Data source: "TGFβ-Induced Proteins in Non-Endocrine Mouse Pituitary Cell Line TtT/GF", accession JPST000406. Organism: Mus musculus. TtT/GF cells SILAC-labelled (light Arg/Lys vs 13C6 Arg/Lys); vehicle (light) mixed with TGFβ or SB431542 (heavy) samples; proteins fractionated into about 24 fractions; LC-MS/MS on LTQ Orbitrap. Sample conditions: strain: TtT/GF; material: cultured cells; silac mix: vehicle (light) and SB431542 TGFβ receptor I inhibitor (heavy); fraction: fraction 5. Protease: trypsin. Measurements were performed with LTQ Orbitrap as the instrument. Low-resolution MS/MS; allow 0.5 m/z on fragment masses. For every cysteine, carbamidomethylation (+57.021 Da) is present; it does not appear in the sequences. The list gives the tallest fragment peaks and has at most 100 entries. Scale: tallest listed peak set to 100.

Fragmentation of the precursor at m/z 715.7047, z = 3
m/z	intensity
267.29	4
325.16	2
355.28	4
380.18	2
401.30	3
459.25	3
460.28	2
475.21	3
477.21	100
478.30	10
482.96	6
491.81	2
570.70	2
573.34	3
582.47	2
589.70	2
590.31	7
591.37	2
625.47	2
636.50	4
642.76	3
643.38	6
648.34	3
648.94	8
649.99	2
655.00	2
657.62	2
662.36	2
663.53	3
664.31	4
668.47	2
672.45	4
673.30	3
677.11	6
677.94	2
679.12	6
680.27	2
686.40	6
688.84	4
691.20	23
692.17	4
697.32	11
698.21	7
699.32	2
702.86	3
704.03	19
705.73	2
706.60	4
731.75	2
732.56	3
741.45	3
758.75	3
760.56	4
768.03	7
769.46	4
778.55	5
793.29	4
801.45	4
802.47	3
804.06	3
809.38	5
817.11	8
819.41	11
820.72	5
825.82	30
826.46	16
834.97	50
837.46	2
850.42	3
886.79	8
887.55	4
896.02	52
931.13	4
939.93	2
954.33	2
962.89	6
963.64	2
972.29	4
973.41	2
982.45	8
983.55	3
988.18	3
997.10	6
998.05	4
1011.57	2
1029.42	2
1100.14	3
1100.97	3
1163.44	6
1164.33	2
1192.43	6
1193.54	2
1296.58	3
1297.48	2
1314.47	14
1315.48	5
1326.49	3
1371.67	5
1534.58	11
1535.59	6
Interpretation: GYK[+6.0201]PPDEGPSEYQTIPLNK[+6.0201]
Estimated probability: 99%
Molecular formula: C84[13C]12H145N23O32 | Calculated monoisotopic mass: 2144.0829 Da | Mass error: +4.4 ppm | Bond coverage: 11 of 18 | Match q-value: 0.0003 | Source protein: COP9 signalosome complex subunit 5 (Cops5, O35864) | Species: Mus musculus | Measured neutral mass: 2144.092 Da | Order taken from the database: G1-Y2, P4-D6, P9-E11, Q13-T14, N18-K19
Peak annotations:
| m/z | ion |
|---|---|
| 380.18 | y3 |
| 459.25 | y4-H2O |
| 477.21 | y4 |
| 478.30 | y4 isotope |
| 590.31 | y5 |
| 591.37 | y5 isotope |
| 648.34 | y11++ |
| 664.31 | b6 |
| 691.20 | y6 or y18-NH3+++ |
| 741.45 | y13++ |
| 793.29 | b7 |
| 801.45 | y7-H2O |
| 819.41 | y7 |
| 825.82 | b15-H2O++ |
| 834.97 | b15++ |
| 850.42 | b8 |
| 896.02 | y16++ |
| 939.93 | b17++ |
| 962.89 | y17++ |
| 982.45 | y8 |
| 983.55 | y8 isotope |
| 1163.44 | b11 |
| 1164.33 | b11 isotope |
| 1326.49 | b12 |